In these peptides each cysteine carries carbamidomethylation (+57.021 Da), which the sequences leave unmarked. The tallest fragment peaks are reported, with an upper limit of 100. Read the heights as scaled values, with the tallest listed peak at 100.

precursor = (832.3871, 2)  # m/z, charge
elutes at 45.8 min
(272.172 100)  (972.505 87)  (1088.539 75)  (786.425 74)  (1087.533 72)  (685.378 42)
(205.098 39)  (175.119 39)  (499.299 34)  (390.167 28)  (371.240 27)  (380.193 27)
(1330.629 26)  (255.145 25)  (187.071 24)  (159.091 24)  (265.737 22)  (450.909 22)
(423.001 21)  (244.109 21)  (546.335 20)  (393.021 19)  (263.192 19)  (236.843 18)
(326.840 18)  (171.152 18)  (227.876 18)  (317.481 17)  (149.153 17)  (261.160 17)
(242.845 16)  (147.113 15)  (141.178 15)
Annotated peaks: y1 +R 175.119, y2 +P 272.172, y3 +V 371.240, y4 +Q 499.299, y5 +W 685.378, y6 +T 786.425, y7 +W 972.505, y8 +D 1087.533, y10 +GW 1330.629, b2 +FG 205.098, y2-NH3 255.145, int(GE) 187.071, int(GW) 244.109, imm. W 159.091, y8 iso1 1088.539
Top hit: FGEGWDWTWQVPR
Confidence: 99%
Molecular formula: C80H102N20O20
Calculated monoisotopic mass: 1662.7579 Da
Share of listed intensity explained: 67%
Source protein: Tryptophan halogenase (Fjoh_1110, A5FKY4)
Residues: 93-105
Taxon: Flavobacterium johnsoniae

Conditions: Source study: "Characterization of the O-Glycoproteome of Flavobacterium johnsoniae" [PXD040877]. Organism(s): Flavobacterium johnsoniae UW101. Conditions of this sample: strain: UW101; extract: SDS-PAGE gel bands, trypsin digest. Digest: trypsin. MS used: Orbitrap Fusion Lumos.